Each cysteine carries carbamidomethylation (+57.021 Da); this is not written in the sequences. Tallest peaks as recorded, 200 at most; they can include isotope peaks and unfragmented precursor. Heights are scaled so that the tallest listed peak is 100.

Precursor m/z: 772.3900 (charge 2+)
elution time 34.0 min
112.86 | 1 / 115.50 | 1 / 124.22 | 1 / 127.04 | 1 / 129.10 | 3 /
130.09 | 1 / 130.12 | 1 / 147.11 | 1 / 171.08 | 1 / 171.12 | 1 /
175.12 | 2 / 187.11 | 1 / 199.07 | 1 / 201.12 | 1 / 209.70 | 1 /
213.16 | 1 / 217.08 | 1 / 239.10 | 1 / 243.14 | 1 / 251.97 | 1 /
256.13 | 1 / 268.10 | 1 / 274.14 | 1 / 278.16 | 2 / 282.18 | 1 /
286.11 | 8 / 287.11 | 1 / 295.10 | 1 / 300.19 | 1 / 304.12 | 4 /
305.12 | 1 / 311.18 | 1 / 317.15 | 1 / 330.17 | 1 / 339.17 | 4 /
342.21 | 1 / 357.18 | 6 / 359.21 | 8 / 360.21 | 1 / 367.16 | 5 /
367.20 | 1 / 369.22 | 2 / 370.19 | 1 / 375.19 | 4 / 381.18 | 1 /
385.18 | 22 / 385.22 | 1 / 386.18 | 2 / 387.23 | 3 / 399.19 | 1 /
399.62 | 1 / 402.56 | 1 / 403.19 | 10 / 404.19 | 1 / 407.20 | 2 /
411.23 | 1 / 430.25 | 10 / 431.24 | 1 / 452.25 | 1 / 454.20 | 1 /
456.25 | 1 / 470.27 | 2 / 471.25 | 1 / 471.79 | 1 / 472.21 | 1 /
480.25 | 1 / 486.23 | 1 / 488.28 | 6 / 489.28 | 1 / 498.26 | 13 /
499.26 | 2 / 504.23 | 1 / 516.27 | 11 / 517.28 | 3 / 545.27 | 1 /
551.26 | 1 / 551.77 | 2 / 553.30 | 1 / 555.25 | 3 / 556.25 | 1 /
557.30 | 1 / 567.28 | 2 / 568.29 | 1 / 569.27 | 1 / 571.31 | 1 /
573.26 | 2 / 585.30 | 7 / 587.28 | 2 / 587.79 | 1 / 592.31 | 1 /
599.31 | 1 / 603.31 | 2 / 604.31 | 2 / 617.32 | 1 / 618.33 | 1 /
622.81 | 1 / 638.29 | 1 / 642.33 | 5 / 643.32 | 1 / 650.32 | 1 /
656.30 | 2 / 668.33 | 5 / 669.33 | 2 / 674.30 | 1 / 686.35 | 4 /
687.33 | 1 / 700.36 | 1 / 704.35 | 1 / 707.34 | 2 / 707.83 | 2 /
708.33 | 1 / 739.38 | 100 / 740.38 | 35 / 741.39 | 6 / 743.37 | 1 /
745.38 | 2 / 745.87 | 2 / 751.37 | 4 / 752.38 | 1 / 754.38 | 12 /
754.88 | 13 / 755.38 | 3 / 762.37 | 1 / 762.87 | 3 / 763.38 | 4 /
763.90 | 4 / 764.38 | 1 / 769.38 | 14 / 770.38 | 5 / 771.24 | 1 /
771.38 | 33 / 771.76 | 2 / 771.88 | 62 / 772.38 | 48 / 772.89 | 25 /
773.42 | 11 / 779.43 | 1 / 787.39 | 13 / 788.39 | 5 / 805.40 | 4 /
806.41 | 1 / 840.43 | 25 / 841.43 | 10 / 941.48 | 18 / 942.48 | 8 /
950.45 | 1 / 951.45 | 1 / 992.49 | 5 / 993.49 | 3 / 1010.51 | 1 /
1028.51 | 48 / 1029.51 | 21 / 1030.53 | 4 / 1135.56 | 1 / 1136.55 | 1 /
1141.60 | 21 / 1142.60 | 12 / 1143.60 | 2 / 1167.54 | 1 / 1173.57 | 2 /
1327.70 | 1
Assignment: Q(deam)SSVLSTTPPDAPSR
Certainty: 0.99
Elemental formula: C64H106N18O26
Theoretical neutral mass: 1542.7526 Da
Error: +8.3 ppm
Explained intensity: 57%
Bond coverage: 12 of 14
Protein: Amphoterin-induced protein 3 (AMIGO3, Q86WK7)
Protein positions: 432-446
Organism: Homo sapiens
Measured neutral mass: 1542.765 Da
Order taken from the database: Q1-S2, P13-S14
Peaks accounted for: 175.12 -> y1 | 187.11 -> SV internal | 199.07 -> b2-18 | 201.12 -> LS internal | 213.16 -> VL internal | 217.08 -> b2 | 256.13 -> APS internal | 274.14 -> SSV internal | 286.11 -> b3-18 | 287.11 -> b3-18 M+1 | 300.19 -> SVL internal | 304.12 -> b3 | 305.12 -> b3 M+1 | 359.21 -> y3 | 360.21 -> y3 M+1 | 370.19 -> y7^2 | 375.19 -> a4 | 381.18 -> PPDA internal | 385.18 -> b4-18 | 386.18 -> b4-18 M+1 | 387.23 -> SSVL internal | 403.19 -> b4 | 404.19 -> b4 M+1 | 430.25 -> y4 | 488.28 -> a5 | 489.28 -> a5 M+1 | 498.26 -> b5-18 | 499.26 -> b5-18 M+1 | 516.27 -> b5 | 517.28 -> b5 M+1 | 545.27 -> y5 | 571.31 -> y11^2 | 585.30 -> b6-18 | 603.31 -> b6 | 642.33 -> y6 | 686.35 -> b7-18 | 687.33 -> b7-17 | 704.35 -> b7 | 739.38 -> y7 | 740.38 -> y7 M+1 | 741.39 -> y7 M+2 | 763.38 -> p-18^2 | 787.39 -> b8-18 | 788.39 -> b8-18 M+1 | 805.40 -> b8 | 806.41 -> b8 M+1 | 840.43 -> y8 | 841.43 -> y8 M+1 | 941.48 -> y9 | 942.48 -> y9 M+1 | 1028.51 -> y10 | 1029.51 -> y10 M+1 | 1141.60 -> y11 | 1142.60 -> y11 M+1 | 1143.60 -> y11 M+2 | 1327.70 -> y13

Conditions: Material from Homo sapiens was analysed. Fragmentation method: HCD.